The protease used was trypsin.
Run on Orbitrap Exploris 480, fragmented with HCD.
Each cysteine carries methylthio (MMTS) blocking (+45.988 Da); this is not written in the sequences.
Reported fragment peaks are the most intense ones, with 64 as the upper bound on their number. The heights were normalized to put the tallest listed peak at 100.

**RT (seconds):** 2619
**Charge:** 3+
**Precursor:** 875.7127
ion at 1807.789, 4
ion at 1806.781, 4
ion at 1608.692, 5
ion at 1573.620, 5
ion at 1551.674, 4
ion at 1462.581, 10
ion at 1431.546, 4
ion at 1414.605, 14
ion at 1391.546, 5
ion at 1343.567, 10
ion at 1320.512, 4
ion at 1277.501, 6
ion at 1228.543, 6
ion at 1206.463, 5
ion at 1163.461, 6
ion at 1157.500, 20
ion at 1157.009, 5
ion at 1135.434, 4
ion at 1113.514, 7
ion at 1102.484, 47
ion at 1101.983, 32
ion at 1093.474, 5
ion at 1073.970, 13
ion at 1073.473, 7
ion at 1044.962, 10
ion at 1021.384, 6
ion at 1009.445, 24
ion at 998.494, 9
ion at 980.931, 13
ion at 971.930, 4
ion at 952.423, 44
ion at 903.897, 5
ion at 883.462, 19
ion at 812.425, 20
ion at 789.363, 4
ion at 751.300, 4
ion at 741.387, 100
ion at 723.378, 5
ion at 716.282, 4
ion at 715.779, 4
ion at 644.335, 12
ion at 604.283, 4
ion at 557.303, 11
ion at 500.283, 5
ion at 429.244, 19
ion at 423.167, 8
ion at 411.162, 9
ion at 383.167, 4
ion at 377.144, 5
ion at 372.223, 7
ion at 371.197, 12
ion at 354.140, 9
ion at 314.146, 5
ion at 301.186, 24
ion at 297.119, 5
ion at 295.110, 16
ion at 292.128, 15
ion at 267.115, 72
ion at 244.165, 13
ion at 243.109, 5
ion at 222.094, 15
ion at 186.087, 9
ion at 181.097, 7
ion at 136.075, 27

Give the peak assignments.
imm(Y): 136.08
int. QG: 186.09
int. QGG: 243.11
y2: 244.17
a2: 267.12
int. YQ: 292.13
b2: 295.11
y3: 301.19
int. QGGA: 314.15
y9^2: 371.20
y4: 372.22
b3: 423.17
y5: 429.24
y6: 500.28
y7: 557.30
y8: 644.34
y9-H2O: 723.38
y9: 741.39
y10: 812.43
y11: 883.46
y20^2: 903.90
y21^2: 952.42
y22-H2O^2: 971.93
y22^2: 980.93
y12: 998.49
y23^2: 1009.45
y24^2: 1044.96
y25^2: 1073.47
y25^2 isotope: 1073.97
y26-NH3^2: 1093.47
y26^2: 1101.98
y26^2 isotope: 1102.48
y13: 1113.51
y27-H2O^2: 1157.01
y27-NH3^2: 1157.50
y14: 1228.54
y15: 1343.57
y16: 1414.61
y17: 1551.67
y18: 1608.69
y20: 1806.78
y20 isotope: 1807.79

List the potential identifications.
MYQGGAGGPPTGHADDDDAAPSGAGAGPK
Assignment confidence: 99%
Alternatives: -